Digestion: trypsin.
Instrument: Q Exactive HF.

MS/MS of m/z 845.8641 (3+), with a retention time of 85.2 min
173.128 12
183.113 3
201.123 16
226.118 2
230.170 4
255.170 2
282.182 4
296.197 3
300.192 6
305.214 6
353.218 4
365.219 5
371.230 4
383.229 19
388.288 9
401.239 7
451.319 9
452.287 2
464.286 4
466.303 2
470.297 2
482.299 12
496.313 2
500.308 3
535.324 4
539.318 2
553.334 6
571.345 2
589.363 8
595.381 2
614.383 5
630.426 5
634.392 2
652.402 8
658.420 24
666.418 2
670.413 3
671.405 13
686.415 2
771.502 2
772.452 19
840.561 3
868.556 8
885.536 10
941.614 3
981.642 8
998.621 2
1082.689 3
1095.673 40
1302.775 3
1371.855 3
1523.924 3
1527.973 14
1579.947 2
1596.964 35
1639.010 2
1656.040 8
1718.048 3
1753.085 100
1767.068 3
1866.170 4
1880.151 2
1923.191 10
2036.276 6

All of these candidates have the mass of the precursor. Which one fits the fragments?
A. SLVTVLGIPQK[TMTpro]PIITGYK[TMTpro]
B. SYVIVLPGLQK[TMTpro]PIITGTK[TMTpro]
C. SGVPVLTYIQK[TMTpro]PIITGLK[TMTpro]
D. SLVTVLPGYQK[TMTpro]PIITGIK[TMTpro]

A; SLVTVLGIPQK[TMTpro]PIITGYK[TMTpro].

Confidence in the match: very strong
Assignments: y10 1753.085, y7 1095.673, int PQK[TMTpro] 658.420, y4 772.452, b4-H2O 383.229, b2 201.123, y8 1527.973, y3 671.405, b5-H2O 482.299, a2 173.128, y5 885.536, y12 1923.191, y1 451.319, y9 1656.040, int PQK[TMTpro]PI 868.556, int PQK[TMTpro]PII 981.642, b7-H2O 652.402, b4 401.239, y13 2036.276, intact tag 305.214, b3 300.192, y2 614.383, b3-H2O 282.182, y11 1866.170, int TVLG 371.230, b2-H2O 183.113, b7 670.413, b5 500.308, int IPQK[TMTpro] 771.502, y9-NH3 1639.010, b6-H2O 595.381, int PQ 226.118, y6 998.621